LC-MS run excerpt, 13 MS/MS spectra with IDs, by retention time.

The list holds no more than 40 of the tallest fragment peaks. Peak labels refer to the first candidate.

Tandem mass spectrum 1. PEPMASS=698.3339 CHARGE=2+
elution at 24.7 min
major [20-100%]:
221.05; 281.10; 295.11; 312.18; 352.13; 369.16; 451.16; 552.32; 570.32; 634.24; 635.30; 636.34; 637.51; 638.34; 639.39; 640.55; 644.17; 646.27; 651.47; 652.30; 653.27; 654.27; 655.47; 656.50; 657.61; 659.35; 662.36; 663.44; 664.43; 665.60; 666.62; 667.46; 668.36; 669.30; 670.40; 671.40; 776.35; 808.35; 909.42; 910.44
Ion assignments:
  312.18 y2
  808.35 y7
  909.42 y8
  295.11 y2-17
  910.44 y8+i
Putative IDs:
1) EGNSVTQPGVDHR: 0.90

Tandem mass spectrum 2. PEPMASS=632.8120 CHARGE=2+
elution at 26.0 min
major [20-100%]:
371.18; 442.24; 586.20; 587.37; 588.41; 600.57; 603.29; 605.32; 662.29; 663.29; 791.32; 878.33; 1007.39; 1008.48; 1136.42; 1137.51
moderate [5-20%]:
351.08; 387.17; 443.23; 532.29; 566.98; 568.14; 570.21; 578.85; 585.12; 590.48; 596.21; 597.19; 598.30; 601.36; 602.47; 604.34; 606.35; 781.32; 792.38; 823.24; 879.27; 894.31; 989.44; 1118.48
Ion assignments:
  371.18 y3
  442.24 y4
  605.32 y5
  662.29 y6
  791.32 y7
  878.33 y8
  1007.39 y9
  1136.42 y10
  387.17 b3
  603.29 b5
  823.24 b7
  894.31 b8
  989.44 y9-18
  1118.48 y10-18
  585.12 b5-18
  586.20 b5-17
  443.23 y4+i
  663.29 y6+i
  792.38 y7+i
  879.27 y8+i
  1008.48 y9+i
  1137.51 y10+i
Putative IDs:
1) KEESEGYAPVR: 0.99

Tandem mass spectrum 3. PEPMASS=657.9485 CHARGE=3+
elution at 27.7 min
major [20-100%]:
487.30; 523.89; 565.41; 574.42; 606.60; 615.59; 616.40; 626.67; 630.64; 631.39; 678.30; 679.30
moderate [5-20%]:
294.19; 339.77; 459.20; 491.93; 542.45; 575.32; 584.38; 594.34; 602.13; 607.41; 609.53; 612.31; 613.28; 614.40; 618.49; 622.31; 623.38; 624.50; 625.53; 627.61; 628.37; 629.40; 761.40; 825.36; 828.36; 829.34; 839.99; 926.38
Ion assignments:
  678.30 y5
  339.77 y5^2
  825.36 y6
  926.38 y7
  839.99 y13^2
  294.19 b2
  459.20 b7^2
  523.89 b8^2
  574.42 b9^2
  623.38 b5-18
  565.41 b9-18^2
  679.30 y5+i
Putative IDs:
1) HRYPSM[Oxidation]EETM[Oxidation]PENYR: 0.90

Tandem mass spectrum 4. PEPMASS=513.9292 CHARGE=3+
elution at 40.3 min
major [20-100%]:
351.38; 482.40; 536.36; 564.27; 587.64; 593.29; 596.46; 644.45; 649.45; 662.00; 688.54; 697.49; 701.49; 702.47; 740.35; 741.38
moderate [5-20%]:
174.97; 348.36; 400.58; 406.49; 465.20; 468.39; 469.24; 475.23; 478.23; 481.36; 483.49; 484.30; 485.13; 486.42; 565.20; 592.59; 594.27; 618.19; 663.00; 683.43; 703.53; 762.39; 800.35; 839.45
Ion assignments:
  564.27 y5
  351.38 y6^2
  800.35 y7
  400.58 y7^2
  644.45 y11^2
  468.39 y12^3
  465.20 b4
  593.29 b5
  740.35 b6
  839.45 b7
  596.46 b10^2
  662.00 b11^2
  697.49 b12^2
  688.54 b12-18^2
  565.20 y5+i
  594.27 b5+i
  741.38 b6+i
Putative IDs:
1) HDIVQFVHTNMAK: 0.99

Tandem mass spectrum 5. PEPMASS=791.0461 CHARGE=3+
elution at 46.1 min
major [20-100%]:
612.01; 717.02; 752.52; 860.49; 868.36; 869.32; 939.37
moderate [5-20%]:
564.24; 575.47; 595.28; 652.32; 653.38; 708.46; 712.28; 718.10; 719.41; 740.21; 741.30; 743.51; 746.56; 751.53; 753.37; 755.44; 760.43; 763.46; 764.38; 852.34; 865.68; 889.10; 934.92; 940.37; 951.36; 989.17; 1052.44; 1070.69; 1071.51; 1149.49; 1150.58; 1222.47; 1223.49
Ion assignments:
  595.28 y5
  652.32 y6
  852.34 y8
  939.37 y9
  1222.47 y11
  612.01 y11^2
  752.52 y14^2
  740.21 b8
  868.36 b9
  1149.49 b12
  575.47 b12^2
  717.02 b14^2
  760.43 b15^2
  860.49 b17^2
  889.10 b18^2
  989.17 b20^2
  764.38 y7-17
  743.51 y14-18^2
  712.28 a8
  1070.69 b21^2 or y21-18^2
  653.38 y6+i
  741.30 b8+i
  869.32 b9+i
  940.37 y9+i
  1150.58 b12+i
  1223.49 y11+i
Putative IDs:
1) RGPPGAGM[Oxidation]QPPSPWSAEGSLYGR: 0.90

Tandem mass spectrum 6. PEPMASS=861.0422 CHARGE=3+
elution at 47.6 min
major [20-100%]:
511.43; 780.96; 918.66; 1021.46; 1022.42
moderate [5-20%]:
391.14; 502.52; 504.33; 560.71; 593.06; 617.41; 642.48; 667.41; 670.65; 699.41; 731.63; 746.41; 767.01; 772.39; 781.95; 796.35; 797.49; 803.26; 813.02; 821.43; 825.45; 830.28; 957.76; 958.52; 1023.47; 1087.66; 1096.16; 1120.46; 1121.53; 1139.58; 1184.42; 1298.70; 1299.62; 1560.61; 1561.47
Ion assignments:
  391.14 y3
  504.33 y4
  667.41 y5
  796.35 y6
  1021.46 y8
  511.43 y8^2
  1184.42 y9
  593.06 y9^2
  1298.70 y11
  731.63 y12^2
  813.02 y13^2
  918.66 y15^2
  617.41 b5
  746.41 b6
  1120.46 b9
  560.71 b9^2
  642.48 b10^2
  670.65 b11^2
  699.41 b12^2
  1560.61 b13
  780.96 b13^2
  1139.58 b19^2
  825.45 b7-18
  1096.16 b18^2 or y18-18^2
  1022.42 y8+i
  1121.53 b9+i
  1299.62 y11+i
  1561.47 b13+i
Putative IDs:
1) SREEDEPNYYGGYPQEYLSER: 0.99

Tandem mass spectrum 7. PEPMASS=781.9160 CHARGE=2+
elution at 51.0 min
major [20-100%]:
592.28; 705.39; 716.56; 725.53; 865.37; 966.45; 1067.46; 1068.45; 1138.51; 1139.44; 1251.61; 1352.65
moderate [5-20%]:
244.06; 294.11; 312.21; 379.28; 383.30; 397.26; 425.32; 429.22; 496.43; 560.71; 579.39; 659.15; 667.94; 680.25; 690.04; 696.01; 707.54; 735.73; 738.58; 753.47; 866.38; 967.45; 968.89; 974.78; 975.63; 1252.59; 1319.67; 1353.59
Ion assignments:
  244.06 y2
  429.22 y5
  592.28 y6
  705.39 y7
  865.37 y8
  966.45 y9
  1067.46 y10
  1138.51 y11
  1251.61 y12
  1352.65 y13
  725.53 y14^2
  312.21 b3
  425.32 b4
  496.43 b5
  1319.67 b13
  560.71 y11-18^2
  667.94 y13-18^2
  716.56 y14-18^2
  294.11 b3-18
  579.39 b6-18
  397.26 a4
  866.38 y8+i
  967.45 y9+i
  1068.45 y10+i
  1139.44 y11+i
  1252.59 y12+i
  1353.59 y13+i
Putative IDs:
1) IPTIATTC[Carbamidomethyl]LYGGAPK: 0.99

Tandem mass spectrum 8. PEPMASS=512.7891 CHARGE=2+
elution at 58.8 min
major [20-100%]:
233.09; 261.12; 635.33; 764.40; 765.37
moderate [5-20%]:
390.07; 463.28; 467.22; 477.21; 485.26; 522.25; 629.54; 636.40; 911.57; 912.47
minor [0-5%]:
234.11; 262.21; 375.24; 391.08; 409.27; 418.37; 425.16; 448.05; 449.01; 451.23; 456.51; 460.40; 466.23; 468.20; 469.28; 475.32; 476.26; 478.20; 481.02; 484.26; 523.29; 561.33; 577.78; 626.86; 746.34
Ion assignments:
  375.24 y3
  522.25 y4
  635.33 y5
  764.40 y6
  911.57 y7
  261.12 b2
  390.07 b3
  746.34 y6-18
  485.26 b4-18
  233.09 a2
  391.08 b3+i
  523.29 y4+i
  636.40 y5+i
  765.37 y6+i
  912.47 y7+i
Putative IDs:
1) IFEIFVEK: 0.99

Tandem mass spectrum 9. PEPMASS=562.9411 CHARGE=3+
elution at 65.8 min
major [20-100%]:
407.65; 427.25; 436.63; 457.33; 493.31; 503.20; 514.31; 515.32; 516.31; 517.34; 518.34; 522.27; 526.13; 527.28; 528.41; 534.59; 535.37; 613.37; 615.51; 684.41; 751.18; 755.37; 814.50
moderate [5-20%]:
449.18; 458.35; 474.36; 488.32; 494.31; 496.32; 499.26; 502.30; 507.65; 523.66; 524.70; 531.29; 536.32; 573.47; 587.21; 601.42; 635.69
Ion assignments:
  457.33 y3
  514.31 y4
  613.37 y5
  684.41 y6
  755.37 y7
  751.18 y14^2
  488.32 b5
  601.42 b6
  502.30 b10^2
  496.32 y4-18
  493.31 b10-18^2
  458.35 y3+i
  515.32 y4+i
Putative IDs:
1) DASDVLVTMAAVGYM[Oxidation]K: 0.99

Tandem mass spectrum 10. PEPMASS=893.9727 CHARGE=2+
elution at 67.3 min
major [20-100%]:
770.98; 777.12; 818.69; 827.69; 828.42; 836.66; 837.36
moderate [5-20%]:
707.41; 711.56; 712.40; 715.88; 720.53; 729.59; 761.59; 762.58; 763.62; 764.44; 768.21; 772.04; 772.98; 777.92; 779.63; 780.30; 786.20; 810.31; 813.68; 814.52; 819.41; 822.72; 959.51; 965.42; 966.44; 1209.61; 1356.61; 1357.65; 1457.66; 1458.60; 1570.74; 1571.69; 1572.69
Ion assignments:
  959.51 y8
  837.36 y15^2
  828.42 b8
  965.42 b9
  1209.61 b11
  1356.61 b12
  1457.66 b13
  729.59 b13^2
  1570.74 b14
  836.66 b15^2
  707.41 y6-18
  810.31 b8-18
  966.44 b9+i
  1357.65 b12+i
  1458.60 b13+i
  1571.69 b14+i
Putative IDs:
1) ITATEALQHPFFTLTP: 0.99

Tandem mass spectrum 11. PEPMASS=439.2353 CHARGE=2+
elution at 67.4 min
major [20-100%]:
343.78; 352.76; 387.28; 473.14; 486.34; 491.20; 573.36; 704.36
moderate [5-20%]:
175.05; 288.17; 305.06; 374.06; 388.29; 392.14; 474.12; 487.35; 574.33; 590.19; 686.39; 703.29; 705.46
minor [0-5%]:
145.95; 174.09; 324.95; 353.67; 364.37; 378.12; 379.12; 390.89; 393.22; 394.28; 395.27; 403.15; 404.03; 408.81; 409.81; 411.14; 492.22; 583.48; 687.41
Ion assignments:
  175.05 y1
  288.17 y2
  387.28 y3
  486.34 y4
  573.36 y5
  704.36 y6
  352.76 y6^2
  174.09 b1
  305.06 b2
  392.14 b3
  491.20 b4
  590.19 b5
  703.29 b6
  686.39 y6-18
  343.78 y6-18^2
  374.06 b3-18
  473.14 b4-18
  145.95 a1
  388.29 y3+i
  393.22 b3+i
  474.12 b4-18+i
  487.35 y4+i
  492.22 b4+i
  574.33 y5+i
  705.46 y6+i
Putative IDs:
1) [Acetyl]-MMSVVLR: 0.99

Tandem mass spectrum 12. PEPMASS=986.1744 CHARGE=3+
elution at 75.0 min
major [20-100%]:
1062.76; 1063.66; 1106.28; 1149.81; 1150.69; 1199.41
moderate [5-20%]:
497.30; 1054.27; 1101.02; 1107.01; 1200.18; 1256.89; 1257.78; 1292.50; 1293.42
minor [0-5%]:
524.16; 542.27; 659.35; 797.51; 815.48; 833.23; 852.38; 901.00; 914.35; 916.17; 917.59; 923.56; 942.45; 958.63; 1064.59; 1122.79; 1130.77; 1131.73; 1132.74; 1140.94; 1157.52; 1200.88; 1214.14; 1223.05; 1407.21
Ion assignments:
  497.30 y4
  852.38 y7
  923.56 y8
  916.17 y16^2
  1062.76 y19^2
  1106.28 y20^2
  1149.81 y21^2
  1199.41 y22^2
  1256.89 y23^2
  1292.50 y24^2
  659.35 b8
  833.23 b10
  542.27 b7-18
  815.48 b10-18
Putative IDs:
1) TSGGAADVSSPPVNFTTEALMALLEPKPR: 0.90

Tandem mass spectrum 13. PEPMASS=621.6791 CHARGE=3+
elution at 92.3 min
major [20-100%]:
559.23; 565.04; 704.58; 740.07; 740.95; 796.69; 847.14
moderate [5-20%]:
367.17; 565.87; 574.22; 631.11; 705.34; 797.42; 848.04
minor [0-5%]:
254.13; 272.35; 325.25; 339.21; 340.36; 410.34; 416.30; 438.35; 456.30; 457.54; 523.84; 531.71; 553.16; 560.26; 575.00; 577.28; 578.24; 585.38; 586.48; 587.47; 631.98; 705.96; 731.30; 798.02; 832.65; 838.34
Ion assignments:
  523.84 y8^2
  574.22 y9^2
  631.11 y10^2
  704.58 y11^2
  740.07 y12^2
  796.69 y13^2
  847.14 y14^2
  565.04 y14^3
  272.35 b3
  456.30 b5
  559.23 y14-18^3
  254.13 b3-18
  367.17 b4-18
  438.35 b5-18
  585.38 b6-18
Putative IDs:
1) GLTIAFLTDEEKEIKR: 0.99

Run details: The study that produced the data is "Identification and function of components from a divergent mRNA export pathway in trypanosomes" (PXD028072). The sample analysed here came from Trypanosoma cruzi Dm28c. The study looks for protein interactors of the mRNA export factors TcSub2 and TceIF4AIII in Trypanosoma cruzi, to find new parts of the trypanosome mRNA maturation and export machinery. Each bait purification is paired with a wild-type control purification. Sample conditions: strain: Dm28c; treatment: pull-down bait TcSub2. The digestion used trypsin. Run on LTQ Orbitrap XL ETD. Fragment tolerance: 0.5 m/z.